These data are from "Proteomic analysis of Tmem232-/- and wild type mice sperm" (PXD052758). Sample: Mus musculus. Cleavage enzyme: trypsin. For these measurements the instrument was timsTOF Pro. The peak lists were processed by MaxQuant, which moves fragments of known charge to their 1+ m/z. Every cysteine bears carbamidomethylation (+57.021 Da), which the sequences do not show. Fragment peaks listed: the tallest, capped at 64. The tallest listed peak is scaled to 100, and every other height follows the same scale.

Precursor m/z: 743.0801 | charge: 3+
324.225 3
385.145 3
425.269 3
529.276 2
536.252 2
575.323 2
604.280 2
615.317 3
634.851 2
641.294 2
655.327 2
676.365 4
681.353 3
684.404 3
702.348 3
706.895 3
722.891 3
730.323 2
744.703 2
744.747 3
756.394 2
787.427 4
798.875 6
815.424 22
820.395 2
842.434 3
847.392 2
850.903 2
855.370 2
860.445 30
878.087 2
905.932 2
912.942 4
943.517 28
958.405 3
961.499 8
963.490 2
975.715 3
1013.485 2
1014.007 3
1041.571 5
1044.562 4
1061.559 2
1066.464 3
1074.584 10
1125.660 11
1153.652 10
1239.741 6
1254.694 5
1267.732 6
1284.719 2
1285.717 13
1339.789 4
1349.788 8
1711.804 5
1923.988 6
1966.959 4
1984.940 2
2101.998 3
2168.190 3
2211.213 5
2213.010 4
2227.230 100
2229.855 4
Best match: REELSSLKPILTPSTGAGVGSK
Match confidence: 0.90
PTMs: none; Elemental formula: C96H167N27O33; Theoretical neutral mass: 2226.2220 Da; Precursor mass error: -1.6 ppm; Share of listed intensity explained: 62%; Cleavages seen: 9 of 21; Species: Mus musculus; Specificity: one end was not made by the enzyme
Assignments: 2227.230 = precursor, 860.445 = y_10, 943.517 = b_8, 815.424 = b_7, 1125.660 = a_10, 1153.652 = b_10, 1074.584 = y_12, 961.499 = y_11, 1349.788 = b_12-18, 676.365 = y_8, 702.348 = b_6, 706.895 = y_15^2, 684.404 = b_12^2, 615.317 = b_5, 842.434 = y_10-18, 1284.719 = y_14, 529.276 = y_12-17^2, 575.323 = y_7